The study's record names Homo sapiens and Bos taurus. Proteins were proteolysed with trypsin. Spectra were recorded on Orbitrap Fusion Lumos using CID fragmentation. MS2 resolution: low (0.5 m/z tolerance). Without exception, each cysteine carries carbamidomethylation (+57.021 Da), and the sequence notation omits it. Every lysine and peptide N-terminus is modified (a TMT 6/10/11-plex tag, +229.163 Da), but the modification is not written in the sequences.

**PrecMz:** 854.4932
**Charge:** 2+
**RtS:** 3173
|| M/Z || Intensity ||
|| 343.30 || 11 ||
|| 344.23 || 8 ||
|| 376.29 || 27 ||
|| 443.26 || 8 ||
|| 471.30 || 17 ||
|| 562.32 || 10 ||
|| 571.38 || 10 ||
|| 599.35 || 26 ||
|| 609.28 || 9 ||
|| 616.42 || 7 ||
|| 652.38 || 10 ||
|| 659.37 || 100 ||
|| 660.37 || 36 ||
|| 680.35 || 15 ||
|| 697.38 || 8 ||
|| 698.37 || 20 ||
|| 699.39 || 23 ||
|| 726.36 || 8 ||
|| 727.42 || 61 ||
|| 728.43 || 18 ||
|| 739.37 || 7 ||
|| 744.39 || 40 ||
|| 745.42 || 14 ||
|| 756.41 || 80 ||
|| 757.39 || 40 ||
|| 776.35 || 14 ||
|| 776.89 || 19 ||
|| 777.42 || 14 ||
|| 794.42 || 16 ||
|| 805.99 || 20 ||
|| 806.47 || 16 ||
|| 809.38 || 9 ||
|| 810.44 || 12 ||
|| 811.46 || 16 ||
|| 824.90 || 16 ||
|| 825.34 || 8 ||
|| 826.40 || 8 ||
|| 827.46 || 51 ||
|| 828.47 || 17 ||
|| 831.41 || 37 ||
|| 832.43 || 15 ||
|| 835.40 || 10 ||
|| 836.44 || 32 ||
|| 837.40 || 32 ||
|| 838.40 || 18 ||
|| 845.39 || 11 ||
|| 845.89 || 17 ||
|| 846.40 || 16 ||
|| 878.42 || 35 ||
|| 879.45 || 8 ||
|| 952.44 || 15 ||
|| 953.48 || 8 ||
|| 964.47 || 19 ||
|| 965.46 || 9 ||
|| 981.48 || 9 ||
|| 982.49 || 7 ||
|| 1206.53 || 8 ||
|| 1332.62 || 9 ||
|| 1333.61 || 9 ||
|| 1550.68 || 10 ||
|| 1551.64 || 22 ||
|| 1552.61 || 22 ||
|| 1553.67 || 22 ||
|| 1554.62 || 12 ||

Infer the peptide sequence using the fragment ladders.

For the precursor at m/z 854.4932 in charge state 2+, the neutral mass is 1706.972 Da.

Start at 19.018 (water plus a proton) and follow the y series from the C-terminus:
y1 376.29: +357.27 = K(+229.16)
y 562.32: +186.03 = maybe W, or A + D, or E + G, or S + V; order not shown
y 659.37: +97.05 = P
y 756.41: +97.04 = P
y 981.48: +225.07 = maybe P + Q; order not shown
Delta mass, final y ion to intact peptide (MH+): 726.50 = a gap, left open

b-ion series, N-terminus onward, starting at 1.007 (a proton):
b1 343.30: +342.29 = L/I with the terminal +229.16
b2 471.30: +128.00 = Q
b3 599.35: +128.05 = Q
b4 727.42: +128.07 = Q
b6 952.44: +225.02 = maybe P + Q; order not shown
b 1332.62: +380.18 = a gap, left open
Step from the final b ion to the whole peptide (MH+ - H2O): 357.35 = K(+229.16)

That gives LQQQ[gap 225.02]PP[gap 186.03]K; these steps do not settle the rest. Any L could be I.

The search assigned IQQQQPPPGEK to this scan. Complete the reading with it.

- QP: calculated 225.111, observed 225.02
- GE: calculated 186.064, observed 186.03
The peptide's calculated mass is 1706.972 Da.

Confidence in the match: very strong, 99%
Peaks accounted for:
- b1, 343.30
- y1, 376.29
- a2, 443.26
- b2, 471.30
- y3, 562.32
- a3, 571.38
- b3, 599.35
- y4, 659.37
- y4 isotope, 660.37
- a4, 699.39
- b4, 727.42
- b4 isotope, 728.43
- y5-NH3, 739.37
- y5, 756.41
- y5 isotope, 757.39
- y6-NH3, 836.44
- prec-H2O 2+, 845.39
- b6, 952.44
- b6 isotope, 953.48
- y7-NH3, 964.47
- y7-NH3 isotope, 965.46
- y7, 981.48
- b10, 1332.62
- b10 isotope, 1333.61